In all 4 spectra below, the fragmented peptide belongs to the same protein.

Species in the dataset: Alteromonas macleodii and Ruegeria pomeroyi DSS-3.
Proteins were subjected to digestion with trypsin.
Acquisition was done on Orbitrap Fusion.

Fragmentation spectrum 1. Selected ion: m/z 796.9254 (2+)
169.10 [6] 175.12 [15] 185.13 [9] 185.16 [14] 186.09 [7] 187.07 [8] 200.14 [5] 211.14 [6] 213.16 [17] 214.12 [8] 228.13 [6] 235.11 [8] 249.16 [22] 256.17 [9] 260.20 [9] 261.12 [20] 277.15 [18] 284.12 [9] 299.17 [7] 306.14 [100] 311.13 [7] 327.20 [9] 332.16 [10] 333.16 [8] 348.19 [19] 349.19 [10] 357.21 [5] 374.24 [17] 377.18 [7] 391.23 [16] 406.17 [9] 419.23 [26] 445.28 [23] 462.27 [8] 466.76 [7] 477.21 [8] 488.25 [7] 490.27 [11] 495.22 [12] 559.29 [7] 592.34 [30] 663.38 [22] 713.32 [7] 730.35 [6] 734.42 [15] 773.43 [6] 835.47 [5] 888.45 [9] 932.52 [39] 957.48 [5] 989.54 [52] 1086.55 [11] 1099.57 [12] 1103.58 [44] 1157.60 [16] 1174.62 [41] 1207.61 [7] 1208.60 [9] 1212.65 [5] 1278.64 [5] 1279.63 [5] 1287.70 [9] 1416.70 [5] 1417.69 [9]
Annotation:
ion	m/z
internal-LA	185.13
internal-AN	186.09
internal-NI-28	200.14
internal-NI	228.13
internal-AY	235.11
internal-YL-28	249.16
y2	260.20
internal-YL	277.15
internal-LAN	299.17
b3	306.14
internal-FAN	333.16
internal-AYL	348.19
y3-17	357.21
a4	391.23
b4	419.23
y9^2	466.76
internal-PTAAF	488.25
b5	490.27
internal-PTAAFA	559.29
y5	592.34
y6	663.38
y7	734.42
y8	835.47
y9	932.52
y10	989.54
y11-17	1086.55
y11	1103.58
y12-17	1157.60
y12	1174.62
y13	1287.70
Proposed peptide: AAYLANGPTAAFANIK, 0.99

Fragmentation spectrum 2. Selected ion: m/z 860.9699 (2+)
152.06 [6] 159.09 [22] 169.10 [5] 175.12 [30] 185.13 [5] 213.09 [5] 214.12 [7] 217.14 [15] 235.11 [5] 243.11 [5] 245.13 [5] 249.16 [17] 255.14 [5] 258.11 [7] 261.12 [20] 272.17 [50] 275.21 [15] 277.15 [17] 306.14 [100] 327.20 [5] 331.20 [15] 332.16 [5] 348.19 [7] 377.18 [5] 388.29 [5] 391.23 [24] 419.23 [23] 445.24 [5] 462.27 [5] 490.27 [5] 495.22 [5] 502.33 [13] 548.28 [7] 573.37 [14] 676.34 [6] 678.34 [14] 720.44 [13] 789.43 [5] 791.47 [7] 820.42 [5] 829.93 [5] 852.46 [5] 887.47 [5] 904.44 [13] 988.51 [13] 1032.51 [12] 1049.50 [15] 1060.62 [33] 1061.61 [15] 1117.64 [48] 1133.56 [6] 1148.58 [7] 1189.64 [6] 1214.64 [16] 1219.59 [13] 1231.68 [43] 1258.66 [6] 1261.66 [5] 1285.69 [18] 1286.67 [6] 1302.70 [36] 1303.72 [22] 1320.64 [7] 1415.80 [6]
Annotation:
ion	m/z
internal-LA	185.13
internal-AY	235.11
internal-ANG	243.11
internal-YL-28	249.16
y2	275.21
internal-YL	277.15
b3	306.14
internal-AYL	348.19
y3	388.29
a4	391.23
b4	419.23
a5	462.27
b5	490.27
y4	502.33
y5	573.37
y6	720.44
y7	791.47
precursor-17^2	852.46
y10	1060.62
y11	1117.64
b12	1148.58
y12-17	1214.64
b13	1219.59
y12	1231.68
y13-17	1285.69
y13	1302.70
y14	1415.80
Proposed peptide: AAYLANGPTAAFANIKK, 0.99

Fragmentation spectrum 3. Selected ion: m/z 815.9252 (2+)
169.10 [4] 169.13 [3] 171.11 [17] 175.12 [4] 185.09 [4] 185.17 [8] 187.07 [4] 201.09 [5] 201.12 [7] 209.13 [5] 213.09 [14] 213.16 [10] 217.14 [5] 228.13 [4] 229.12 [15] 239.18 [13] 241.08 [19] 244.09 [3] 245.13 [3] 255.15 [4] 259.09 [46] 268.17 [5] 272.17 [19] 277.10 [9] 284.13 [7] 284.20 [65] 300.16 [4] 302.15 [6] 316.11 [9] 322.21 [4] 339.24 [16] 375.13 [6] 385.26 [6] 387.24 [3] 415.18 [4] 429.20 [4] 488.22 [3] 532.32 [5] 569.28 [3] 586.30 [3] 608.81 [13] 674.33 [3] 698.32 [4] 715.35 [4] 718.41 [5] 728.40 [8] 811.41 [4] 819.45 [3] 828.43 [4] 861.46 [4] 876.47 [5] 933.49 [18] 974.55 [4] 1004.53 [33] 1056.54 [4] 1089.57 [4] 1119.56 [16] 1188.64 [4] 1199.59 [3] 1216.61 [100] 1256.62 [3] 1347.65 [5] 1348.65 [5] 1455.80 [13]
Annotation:
ion	m/z
b2	171.11
y1	175.12
internal-PD-28	185.09
internal-DA	187.07
internal-PD	213.09
internal-LM-28	217.14
internal-DAG	244.09
internal-LM	245.13
y2-17	255.15
y2	272.17
internal-PDA	284.13
b3	284.20
internal-GLM	302.15
y3	385.26
y4	532.32
y11^2	608.81
y12^2	674.33
y5	718.41
y6	819.45
y7	876.47
y8	933.49
y9	1004.53
y10	1119.56
y11-17	1199.59
y11	1216.61
y12	1347.65
y12 iso1	1348.65
Proposed peptide: IGLMPDAGGTWFLPR, 0.99
Probable second peptide in the scan: GLGLNMELLDAEVEE (2+), giving b3 228.13, y2 277.10, b6 586.30, b7 715.35, b8 828.43, b10 1056.54, b12 1256.62

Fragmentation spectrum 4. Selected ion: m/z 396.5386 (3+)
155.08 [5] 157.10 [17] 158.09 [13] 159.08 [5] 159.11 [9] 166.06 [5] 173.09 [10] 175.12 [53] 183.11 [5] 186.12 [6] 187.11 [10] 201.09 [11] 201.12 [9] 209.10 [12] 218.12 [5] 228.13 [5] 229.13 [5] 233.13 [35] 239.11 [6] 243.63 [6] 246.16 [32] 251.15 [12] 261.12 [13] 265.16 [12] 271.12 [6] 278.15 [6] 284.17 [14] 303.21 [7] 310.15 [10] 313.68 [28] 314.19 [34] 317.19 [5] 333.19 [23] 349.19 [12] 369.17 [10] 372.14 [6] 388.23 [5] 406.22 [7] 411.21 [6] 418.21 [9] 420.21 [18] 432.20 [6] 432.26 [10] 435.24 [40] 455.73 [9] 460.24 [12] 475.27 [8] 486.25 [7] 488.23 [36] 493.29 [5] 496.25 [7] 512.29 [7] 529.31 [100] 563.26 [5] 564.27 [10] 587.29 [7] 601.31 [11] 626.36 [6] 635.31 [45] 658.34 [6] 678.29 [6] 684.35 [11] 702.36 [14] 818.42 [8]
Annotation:
ion	m/z
y4^2	243.63
y2-17	261.12
b2-17	271.12
y2	278.15
y3	349.19
b7-18^2	411.21
b7^2	420.21
b8^2	455.73
a4	460.24
y4	486.25
b4	488.23
y5	587.29
b5	601.31
b6-18	684.35
b6	702.36
Proposed peptide: MRAEITHAMK, 0.99

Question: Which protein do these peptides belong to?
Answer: Enoyl-CoA hydratase/isomerase family protein (SPO1882, Q5LS86, Ruegeria pomeroyi).

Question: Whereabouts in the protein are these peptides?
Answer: MRAEITHAMK (32-41), IGLMPDAGGTWFLPR (135-149), AAYLANGPTAAFANIK (194-209), AAYLANGPTAAFANIKK (194-210).

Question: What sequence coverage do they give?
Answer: 16% coverage, from 42 of 258 residues.